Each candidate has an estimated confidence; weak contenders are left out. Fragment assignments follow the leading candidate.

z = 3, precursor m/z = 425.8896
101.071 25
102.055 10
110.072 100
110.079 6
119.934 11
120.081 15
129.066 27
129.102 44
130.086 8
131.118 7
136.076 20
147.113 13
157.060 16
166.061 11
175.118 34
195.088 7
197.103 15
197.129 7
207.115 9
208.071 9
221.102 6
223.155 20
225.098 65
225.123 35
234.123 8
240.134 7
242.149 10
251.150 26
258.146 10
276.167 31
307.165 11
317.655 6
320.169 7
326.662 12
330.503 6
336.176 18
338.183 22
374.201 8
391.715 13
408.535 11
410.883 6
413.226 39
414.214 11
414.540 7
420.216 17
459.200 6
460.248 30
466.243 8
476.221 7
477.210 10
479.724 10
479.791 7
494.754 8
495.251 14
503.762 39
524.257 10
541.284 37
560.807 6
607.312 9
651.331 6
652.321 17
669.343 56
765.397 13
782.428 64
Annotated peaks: 101.071 is Imm-Q; 110.072 is Imm-H; 129.066 is a1+; 157.060 is b1+; 175.118 is y1+; 197.103 is SH-CO internal; 207.115 is y3++; 223.155 is HL-CO internal; 225.098 is SH internal; 242.149 is a2+; 251.150 is HL internal; 276.167 is y2+; 307.165 is y7+++; 320.169 is LSH-H2O internal; 326.662 is y5-NH3++; 336.176 is y8+++; 338.183 is LSH internal; 391.715 is y6++; 413.226 is y3+; 420.216 is p-NH3+++; 460.248 is y7++; 466.243 is SHLQ internal; 476.221 is b4-H2O+; 477.210 is b4-NH3+; 494.754 is y8-H2O++; 495.251 is y8-NH3++; 503.762 is y8++; 524.257 is y4-NH3+; 541.284 is y4+; 607.312 is b5+; 651.331 is y5-H2O+; 652.321 is y5-NH3+; 669.343 is y5+; 765.397 is y6-NH3+; 782.428 is y6+
Peptide candidates:
#1 [Formyl]-QLSHLQQHTR (favoured, 80%)
#2 QLS[Formyl]HLQQHTR (outside chance, 5%)
#3 anything else (outside chance, 15%)
The peaks do not settle the modification site.
Measured neutral mass: 1274.647 Da

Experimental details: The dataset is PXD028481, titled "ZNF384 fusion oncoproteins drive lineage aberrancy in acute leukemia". Biological source: Homo sapiens. The digestion used trypsin. Setup: Q Exactive, HCD.